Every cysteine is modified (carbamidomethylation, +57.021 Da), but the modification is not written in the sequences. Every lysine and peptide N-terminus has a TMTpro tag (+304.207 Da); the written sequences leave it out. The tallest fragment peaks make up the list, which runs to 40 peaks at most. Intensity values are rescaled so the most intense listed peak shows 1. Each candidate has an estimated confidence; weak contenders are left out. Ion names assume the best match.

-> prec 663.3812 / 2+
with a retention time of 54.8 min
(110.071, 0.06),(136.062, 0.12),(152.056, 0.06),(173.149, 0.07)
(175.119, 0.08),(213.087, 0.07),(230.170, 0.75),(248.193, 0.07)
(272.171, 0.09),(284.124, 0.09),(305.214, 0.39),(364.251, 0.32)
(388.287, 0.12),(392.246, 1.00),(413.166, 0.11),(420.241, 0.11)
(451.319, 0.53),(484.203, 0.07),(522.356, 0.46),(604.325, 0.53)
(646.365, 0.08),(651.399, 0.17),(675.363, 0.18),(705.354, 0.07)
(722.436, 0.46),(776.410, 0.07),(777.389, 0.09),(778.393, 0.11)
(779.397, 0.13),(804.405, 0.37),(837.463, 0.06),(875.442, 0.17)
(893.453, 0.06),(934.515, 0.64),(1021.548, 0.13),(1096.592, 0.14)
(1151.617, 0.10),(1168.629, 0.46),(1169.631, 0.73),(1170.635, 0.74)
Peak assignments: 451.319 -> y1 +K | 522.356 -> y2 +A | 651.399 -> y3 +E | 722.436 -> y4 +A | 837.463 -> y5 +D | 934.515 -> y6 +P | 392.246 -> b1 +S | 604.325 -> b3 +PD | 675.363 -> b4 +A | 804.405 -> b5 +E | 875.442 -> b6 +A | 364.251 -> a1 | 776.410 -> a5 | 213.087 -> PD internal | 284.124 -> PDA internal | 413.166 -> PDAE internal | 484.203 -> PDAEA internal | 305.214 -> whole tag
Sequences that fit:
#1 SPDAEAK, 0.99
Mass error: -0.4 ppm | Explained intensity: 57% | Source protein: DnaJ homolog subfamily B member 9 (DNAJB9, Q9UBS3) | Protein's organism: Homo sapiens | Observed mass: 1324.748 Da | Residues the ladder does not order: none

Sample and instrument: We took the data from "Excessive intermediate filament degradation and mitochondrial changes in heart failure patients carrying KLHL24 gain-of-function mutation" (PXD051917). Species: Homo sapiens. The digestion used trypsin. Instrument: Orbitrap Exploris 480; fragmentation: HCD.